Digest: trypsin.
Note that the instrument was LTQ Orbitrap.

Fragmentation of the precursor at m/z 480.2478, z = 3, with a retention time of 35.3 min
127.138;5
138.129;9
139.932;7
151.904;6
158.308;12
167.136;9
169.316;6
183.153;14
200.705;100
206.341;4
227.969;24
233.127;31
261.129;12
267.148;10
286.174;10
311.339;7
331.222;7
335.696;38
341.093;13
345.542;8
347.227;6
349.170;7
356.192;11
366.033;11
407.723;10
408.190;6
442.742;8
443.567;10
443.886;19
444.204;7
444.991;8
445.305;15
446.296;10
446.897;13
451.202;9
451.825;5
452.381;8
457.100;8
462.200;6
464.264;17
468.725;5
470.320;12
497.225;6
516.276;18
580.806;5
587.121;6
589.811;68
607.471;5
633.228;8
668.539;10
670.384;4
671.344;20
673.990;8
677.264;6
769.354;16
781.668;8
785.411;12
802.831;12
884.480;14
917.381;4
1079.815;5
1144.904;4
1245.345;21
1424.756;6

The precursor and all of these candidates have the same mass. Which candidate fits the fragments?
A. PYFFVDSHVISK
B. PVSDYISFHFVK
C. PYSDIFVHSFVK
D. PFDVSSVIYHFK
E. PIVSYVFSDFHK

The answer is A.

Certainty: 99%
Fragment ions: 347.227 (y3 +ISK), 446.296 (y4 +V), 670.384 (y6 +SH), 335.696 (y6²⁺), 785.411 (y7 +D), 884.480 (y8 +V), 442.742 (y8²⁺), 516.276 (y9²⁺ +F), 589.811 (y10²⁺ +F), 671.344 (y11²⁺ +Y), 408.190 (b3 +PYF), 769.354 (b6 +FVD), 497.225 (b8²⁺ +SH), 580.806 (y10-H2O²⁺), 233.127 (a2)